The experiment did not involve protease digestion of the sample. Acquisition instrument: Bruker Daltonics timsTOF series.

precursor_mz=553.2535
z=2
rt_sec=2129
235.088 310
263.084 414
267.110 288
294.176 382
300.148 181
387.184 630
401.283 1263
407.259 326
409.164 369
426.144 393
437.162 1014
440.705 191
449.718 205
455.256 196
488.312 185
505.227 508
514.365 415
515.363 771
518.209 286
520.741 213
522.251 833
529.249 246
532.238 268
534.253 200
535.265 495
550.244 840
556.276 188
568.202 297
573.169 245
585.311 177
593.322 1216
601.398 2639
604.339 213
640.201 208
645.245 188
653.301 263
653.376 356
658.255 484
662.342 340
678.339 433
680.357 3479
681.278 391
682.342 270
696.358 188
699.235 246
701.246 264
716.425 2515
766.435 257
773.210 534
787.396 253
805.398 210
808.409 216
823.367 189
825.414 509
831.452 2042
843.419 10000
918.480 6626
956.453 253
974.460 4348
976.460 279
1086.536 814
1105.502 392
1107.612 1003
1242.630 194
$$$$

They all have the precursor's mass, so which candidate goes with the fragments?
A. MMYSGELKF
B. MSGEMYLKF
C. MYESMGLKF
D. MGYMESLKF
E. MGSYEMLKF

MMYSGELKF, candidate A. Ion types: b and y; matched: 9 for A, 4 for B, 5 for C, 4 for D and 5 for E.

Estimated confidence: high, 99%
Peak annotations:
a2+	235.088
b2+	263.084
y2+	294.176
internal GEL	300.148
internal SGEL	387.184
y3+	407.259
b3+	426.144
internal YSGE	437.162
y5+	593.322
y6-H2O+	662.342
y6+	680.357
b6+	699.235
y7-H2O+	825.414
y7+	843.419
y8-H2O+	956.453
y8+	974.460
p+	1105.502
Likely interfering peptide: GESDDSILRL, charge 2, m/z 552.78; its peaks: y3+ 401.283, y4+ 514.365, y5+ 601.398, y6+ 716.425, y7+ 831.452, y8+ 918.480